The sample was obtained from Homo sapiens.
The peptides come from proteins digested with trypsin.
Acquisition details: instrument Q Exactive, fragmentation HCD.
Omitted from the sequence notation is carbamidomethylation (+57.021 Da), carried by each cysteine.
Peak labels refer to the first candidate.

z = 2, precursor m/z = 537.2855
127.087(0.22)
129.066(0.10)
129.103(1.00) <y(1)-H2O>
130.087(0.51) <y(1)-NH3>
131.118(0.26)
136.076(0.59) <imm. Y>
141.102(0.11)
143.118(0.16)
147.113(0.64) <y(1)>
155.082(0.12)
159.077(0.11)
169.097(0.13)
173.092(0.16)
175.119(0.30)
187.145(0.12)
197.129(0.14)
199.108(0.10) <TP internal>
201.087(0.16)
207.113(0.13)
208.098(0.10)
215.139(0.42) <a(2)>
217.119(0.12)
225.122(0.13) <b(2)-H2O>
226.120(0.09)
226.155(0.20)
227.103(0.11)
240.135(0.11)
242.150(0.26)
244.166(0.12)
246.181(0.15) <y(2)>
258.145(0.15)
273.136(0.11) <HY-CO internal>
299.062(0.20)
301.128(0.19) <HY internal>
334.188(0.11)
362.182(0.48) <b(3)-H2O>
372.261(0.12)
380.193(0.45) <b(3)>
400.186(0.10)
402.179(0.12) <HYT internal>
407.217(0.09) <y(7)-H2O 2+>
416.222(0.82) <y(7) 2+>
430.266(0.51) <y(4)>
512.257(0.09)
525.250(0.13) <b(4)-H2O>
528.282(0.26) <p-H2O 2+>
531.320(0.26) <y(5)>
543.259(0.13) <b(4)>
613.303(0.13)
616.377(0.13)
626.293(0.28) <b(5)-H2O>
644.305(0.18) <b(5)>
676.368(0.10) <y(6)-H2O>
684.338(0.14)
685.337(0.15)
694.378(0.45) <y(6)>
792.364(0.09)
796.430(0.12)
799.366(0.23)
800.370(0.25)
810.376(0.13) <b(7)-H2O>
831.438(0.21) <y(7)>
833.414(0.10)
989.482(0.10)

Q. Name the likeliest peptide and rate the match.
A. EIHYTPSVK (prob. 99%)

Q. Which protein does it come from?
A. Cell adhesion molecule 2 (CADM2, Q8N3J6), residues 222 to 230.

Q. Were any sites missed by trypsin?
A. None present.

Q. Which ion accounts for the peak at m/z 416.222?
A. For m/z 416.222, the assignment is y(7) 2+: the last 7 residues (HYTPSVK), charge 2+.

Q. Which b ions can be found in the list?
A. b3, b4 and b5.